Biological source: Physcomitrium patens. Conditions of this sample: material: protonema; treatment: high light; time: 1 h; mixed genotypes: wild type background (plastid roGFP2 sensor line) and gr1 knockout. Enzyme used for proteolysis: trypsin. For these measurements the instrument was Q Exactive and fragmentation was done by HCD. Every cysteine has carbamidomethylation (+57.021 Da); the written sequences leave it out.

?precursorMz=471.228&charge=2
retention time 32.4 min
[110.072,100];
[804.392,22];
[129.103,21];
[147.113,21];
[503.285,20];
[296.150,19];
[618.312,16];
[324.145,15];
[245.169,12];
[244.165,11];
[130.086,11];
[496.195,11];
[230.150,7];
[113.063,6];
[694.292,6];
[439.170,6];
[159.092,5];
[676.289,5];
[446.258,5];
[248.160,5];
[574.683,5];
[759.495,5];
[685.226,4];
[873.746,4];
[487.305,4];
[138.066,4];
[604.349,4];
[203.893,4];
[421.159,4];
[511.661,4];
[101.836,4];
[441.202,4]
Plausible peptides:
  HWDGPTTK	99%
Modified residues: none; Formula: C42H60N12O13; Calculated mass: 940.4403 Da; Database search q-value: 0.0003; Residues the ladder does not order: P5-T6
Fragment matches: H immonium at 110.07; y1-H2O at 129.10; y1-NH3 at 130.09; y1 at 147.11; W immonium at 159.09; y2-H2O at 230.15; y2 at 248.16; a2 at 296.15; b2 at 324.15; b3-H2O at 421.16; b3 at 439.17; y4 at 446.26; b4 at 496.20; y5 at 503.29; y6 at 618.31; b6-H2O at 676.29; b6 at 694.29; y7 at 804.39